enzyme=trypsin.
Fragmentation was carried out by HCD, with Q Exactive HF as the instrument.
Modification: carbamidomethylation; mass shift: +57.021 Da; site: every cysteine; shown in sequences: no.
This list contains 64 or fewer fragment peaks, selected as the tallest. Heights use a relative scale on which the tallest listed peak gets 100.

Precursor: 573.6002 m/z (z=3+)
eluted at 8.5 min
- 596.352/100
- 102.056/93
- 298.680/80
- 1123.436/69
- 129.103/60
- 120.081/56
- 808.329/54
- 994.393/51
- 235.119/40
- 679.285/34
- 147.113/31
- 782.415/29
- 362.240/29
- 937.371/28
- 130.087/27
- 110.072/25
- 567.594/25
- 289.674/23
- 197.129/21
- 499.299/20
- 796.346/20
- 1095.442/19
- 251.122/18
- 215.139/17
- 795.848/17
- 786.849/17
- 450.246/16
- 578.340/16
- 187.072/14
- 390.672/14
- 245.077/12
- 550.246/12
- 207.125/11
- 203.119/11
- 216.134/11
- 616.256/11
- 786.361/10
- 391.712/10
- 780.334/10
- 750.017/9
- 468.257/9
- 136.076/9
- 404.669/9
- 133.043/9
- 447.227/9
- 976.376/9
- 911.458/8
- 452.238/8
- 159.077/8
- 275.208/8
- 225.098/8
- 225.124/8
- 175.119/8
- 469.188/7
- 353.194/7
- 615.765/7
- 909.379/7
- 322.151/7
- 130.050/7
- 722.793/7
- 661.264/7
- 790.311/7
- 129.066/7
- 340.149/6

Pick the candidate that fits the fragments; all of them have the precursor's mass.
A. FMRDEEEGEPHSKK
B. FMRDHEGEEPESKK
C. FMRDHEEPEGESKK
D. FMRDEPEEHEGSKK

A fits best. Matched b and y ions per candidate: 21 for A, 8 for B, 8 for C and 9 for D.

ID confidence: 99%
Matched peaks: 102.056 = E immonium; 110.072 = H immonium; 120.081 = F immonium; 129.103 = y1-H2O; 130.087 = y1-NH3; 147.113 = y1; 159.077 = internal-EG-CO; 187.072 = internal-EG; 207.125 = internal-PH-CO; 216.134 = internal-SK; 225.098 = internal-HS; 235.119 = internal-PH; 245.077 = internal-DE; 251.122 = a2; 275.208 = y2; 289.674 = y5-H2O 2+; 298.680 = y5 2+; 322.151 = internal-PHS; 340.149 = b5 2+; 353.194 = internal-HSK; 362.240 = y3; 391.712 = y7 2+; 404.669 = b6 2+; 447.227 = y8-H2O 2+; 450.246 = internal-PHSK; 469.188 = b7 2+; 499.299 = y4; 550.246 = b4; 567.594 = p-H2O 3+; 578.340 = y5-H2O; 596.352 = y5; 679.285 = b5; 722.793 = b12 2+; 780.334 = a6; 782.415 = y7; 786.361 = y13 2+; 786.849 = b13 2+; 808.329 = b6; 909.379 = a7; 911.458 = y8; 937.371 = b7; 976.376 = b8-H2O; 994.393 = b8; 1095.442 = a9; 1123.436 = b9